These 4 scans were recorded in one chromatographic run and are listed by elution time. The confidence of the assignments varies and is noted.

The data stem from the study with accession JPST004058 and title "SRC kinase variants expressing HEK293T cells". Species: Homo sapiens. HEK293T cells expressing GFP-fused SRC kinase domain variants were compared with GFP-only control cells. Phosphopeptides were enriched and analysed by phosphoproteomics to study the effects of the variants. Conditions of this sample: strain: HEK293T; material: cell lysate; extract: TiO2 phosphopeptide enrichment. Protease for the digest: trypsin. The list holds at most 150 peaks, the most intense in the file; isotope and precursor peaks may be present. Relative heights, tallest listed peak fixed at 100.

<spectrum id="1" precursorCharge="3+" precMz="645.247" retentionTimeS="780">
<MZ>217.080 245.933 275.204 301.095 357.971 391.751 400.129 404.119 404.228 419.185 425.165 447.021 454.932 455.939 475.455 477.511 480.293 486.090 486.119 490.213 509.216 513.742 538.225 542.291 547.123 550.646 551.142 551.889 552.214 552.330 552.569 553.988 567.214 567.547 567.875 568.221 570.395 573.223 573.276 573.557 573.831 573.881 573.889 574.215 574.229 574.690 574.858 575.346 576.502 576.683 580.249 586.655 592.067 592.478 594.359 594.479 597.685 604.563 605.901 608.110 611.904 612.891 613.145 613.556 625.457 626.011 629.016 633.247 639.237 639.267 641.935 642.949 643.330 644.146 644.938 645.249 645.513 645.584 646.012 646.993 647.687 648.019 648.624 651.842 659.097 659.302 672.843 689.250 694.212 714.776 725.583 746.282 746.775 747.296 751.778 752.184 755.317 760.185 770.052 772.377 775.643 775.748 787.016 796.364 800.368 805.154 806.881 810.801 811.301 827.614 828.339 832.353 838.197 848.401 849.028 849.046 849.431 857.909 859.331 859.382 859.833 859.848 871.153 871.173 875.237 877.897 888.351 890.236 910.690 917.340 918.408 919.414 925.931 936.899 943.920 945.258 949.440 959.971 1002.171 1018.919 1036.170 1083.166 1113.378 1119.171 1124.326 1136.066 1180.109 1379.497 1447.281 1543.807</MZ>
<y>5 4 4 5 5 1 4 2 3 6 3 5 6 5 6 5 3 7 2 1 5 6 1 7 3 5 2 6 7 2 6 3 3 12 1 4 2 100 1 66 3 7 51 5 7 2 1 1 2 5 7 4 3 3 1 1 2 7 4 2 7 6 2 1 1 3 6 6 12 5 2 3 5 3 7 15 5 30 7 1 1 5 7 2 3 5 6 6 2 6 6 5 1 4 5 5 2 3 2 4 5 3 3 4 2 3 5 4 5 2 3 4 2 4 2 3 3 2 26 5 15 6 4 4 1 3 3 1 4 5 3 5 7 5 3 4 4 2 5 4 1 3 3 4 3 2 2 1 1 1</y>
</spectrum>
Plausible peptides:
1. TDPENTDY(ph)TM(ox)EHGATR, probability 90%
Fragment matches:
- y4, 404.228
- y8, 918.408
- y11++, 689.250
- y12++, 746.282
- y13++, 810.801
- y14++, 859.331
- y14+++, 573.223
- b2, 217.080
- b4-H2O, 425.165
- precursor-H2O+++, 639.237
- precursor+++, 645.249
- y14+++ 13C, 573.557
- y14+++ 13C2, 573.889
- y14+++ 13C3, 574.229
- precursor+++ 13C, 645.584
- y13++ 13C, 811.301
- y14++ 13C, 859.833

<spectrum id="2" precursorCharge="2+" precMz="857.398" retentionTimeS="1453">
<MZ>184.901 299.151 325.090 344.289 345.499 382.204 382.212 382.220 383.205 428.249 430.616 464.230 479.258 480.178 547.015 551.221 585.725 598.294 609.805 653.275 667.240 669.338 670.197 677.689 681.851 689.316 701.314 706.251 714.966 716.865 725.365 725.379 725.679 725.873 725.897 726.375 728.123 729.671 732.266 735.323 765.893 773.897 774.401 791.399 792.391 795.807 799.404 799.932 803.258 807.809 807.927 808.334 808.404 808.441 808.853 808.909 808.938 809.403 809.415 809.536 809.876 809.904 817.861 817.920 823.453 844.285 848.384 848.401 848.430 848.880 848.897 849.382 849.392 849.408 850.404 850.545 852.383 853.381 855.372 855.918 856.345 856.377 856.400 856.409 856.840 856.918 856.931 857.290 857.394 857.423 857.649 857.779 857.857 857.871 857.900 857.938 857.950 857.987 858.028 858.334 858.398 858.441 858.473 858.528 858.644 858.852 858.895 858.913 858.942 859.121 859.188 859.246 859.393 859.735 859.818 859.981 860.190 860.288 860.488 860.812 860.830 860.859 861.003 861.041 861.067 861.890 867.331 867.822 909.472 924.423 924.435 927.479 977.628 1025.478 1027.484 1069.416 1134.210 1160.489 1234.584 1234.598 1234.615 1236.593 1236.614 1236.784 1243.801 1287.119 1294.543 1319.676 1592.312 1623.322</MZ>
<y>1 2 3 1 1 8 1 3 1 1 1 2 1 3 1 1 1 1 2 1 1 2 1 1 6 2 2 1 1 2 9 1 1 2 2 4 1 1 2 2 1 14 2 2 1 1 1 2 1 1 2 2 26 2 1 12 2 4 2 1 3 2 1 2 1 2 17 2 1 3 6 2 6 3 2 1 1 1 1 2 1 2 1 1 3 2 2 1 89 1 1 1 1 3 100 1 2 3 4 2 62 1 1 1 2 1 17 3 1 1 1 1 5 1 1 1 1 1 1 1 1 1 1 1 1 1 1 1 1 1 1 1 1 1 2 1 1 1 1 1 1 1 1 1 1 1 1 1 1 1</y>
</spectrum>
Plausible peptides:
1. S(ph)PSKPTLAYPESNSR, probability 99%
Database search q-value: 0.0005
Fragment matches:
- y6, 689.316
- y7, 852.383
- y11, 1234.598
- y12++, 681.851
- y13++, 725.365
- y14++, 773.897
- b4, 480.178
- b9, 1025.478
- y13-NH3++, 716.865
- b4-H3PO4, 382.212
- b5-H3PO4, 479.258
- b9-H3PO4, 927.479
- precursor-H3PO4++, 808.404
- precursor-H2O++, 848.384
- precursor++, 857.394
- y13++ 13C, 725.873
- y13++ 13C2, 726.375
- y14++ 13C, 774.401
- precursor-H3PO4++ 13C, 808.909
- precursor-H3PO4++ 13C2, 809.415
- precursor-H2O++ 13C, 848.880
- precursor-H2O++ 13C2, 849.382
- y7 13C, 853.381

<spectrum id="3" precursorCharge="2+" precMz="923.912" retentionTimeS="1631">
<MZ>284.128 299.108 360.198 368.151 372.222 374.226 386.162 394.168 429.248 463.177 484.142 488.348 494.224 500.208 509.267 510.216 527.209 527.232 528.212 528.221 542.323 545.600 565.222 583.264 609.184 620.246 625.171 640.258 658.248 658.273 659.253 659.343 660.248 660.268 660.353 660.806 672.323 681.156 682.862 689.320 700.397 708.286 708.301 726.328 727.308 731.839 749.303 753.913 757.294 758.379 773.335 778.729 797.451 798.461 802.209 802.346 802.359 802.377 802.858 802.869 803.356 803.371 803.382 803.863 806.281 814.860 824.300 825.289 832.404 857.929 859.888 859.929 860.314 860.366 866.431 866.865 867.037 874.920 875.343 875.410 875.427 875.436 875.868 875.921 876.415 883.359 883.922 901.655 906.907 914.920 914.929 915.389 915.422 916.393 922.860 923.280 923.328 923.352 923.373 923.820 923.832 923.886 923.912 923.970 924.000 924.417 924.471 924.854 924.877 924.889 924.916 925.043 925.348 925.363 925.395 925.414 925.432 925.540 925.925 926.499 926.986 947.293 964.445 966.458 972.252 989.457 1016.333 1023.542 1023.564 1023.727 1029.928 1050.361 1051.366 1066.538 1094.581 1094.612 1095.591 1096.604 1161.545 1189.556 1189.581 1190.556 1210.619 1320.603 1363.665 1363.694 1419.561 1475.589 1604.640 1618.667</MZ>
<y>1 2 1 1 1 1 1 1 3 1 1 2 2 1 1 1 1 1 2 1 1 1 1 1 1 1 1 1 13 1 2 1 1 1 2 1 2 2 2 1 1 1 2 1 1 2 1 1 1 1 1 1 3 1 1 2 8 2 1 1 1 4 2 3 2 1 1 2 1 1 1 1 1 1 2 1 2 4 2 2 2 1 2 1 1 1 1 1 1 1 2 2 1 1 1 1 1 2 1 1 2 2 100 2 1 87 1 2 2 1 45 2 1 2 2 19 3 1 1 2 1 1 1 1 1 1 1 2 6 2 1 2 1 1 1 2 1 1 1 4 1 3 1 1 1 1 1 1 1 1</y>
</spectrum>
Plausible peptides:
1. AGDPGEMPQS(ph)PTGLGQPK, probability 90%
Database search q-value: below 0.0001
Fragment matches:
- y3, 372.222
- y4, 429.248
- y5, 542.323
- y7, 700.397
- y8, 797.451
- y9, 964.445
- y11, 1189.556
- y12, 1320.603
- y12++, 660.806
- y15++, 802.359
- y16++, 859.888
- b6, 527.209
- b7, 658.248
- b9, 883.359
- b10, 1050.361
- b15, 1475.589
- precursor-H3PO4++, 874.920
- precursor-NH3++, 915.389
- b7 13C, 659.253
- y8 13C, 798.461
- y15++ 13C, 802.858
- y15++ 13C2, 803.356
- y15++ 13C3, 803.863
- precursor-H3PO4++ 13C, 875.427
- precursor-H3PO4++ 13C2, 875.921
- precursor-H3PO4++ 13C3, 876.415
- b10 13C, 1051.366
- y11 13C, 1190.556

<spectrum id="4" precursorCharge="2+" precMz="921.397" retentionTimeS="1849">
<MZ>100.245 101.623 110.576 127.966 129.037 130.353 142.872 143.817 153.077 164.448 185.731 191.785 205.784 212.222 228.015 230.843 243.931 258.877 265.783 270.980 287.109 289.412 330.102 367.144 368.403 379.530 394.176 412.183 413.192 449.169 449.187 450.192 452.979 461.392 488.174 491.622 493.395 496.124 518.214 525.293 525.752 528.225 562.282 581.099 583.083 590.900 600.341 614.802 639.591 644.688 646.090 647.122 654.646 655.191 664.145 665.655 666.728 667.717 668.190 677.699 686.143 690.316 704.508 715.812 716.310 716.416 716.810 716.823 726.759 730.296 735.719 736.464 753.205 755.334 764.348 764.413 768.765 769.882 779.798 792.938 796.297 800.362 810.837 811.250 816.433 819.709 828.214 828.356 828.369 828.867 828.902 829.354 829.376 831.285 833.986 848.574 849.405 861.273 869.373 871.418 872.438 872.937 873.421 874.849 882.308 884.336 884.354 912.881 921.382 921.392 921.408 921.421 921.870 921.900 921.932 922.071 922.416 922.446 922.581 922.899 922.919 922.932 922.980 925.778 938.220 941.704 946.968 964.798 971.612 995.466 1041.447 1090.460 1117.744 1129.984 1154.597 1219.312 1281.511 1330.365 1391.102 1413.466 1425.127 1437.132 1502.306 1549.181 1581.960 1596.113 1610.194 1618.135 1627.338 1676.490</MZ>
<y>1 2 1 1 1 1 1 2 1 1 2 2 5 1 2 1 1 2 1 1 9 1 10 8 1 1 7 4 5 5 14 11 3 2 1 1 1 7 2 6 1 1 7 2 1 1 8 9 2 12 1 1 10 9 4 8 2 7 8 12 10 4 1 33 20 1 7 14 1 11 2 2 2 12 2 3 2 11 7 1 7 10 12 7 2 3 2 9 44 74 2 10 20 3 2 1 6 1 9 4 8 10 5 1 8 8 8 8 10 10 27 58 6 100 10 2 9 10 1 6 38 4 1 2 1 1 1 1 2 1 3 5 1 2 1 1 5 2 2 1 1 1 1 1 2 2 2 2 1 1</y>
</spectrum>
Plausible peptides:
1. DAPQPY(ph)ELNTAINC(cam)R, probability 80%
2. DAPQPYELNT(ph)AINC(cam)R, probability 5%
Too few site-determining ions to place the modification firmly.
Fragment matches, taking the likeliest candidate:
- y4, 562.282
- y11++, 715.812
- y13++, 828.369
- b4, 412.183
- b4-H2O, 394.176
- precursor-NH3++, 912.881
- y11++ 13C, 716.310
- y11++ 13C2, 716.810
- y13++ 13C, 828.867